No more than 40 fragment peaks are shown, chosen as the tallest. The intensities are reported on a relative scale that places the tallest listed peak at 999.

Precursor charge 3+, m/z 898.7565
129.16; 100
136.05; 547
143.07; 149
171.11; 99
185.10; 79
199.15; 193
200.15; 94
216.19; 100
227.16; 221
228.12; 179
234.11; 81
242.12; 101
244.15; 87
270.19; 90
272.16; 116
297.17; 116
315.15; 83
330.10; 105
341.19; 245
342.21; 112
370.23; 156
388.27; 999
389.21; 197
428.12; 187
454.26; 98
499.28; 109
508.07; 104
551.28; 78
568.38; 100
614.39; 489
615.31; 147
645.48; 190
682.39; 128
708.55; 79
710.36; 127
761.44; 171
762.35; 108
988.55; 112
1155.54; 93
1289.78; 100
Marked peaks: no ion series assigned
ID: unassigned
Neutral mass: 2693.248 Da

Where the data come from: Sampled organism(s): Mus musculus. The experiment used Orbitrap Fusion Lumos as its mass spectrometer. Fragment masses are of low resolution, good to about 0.5 m/z.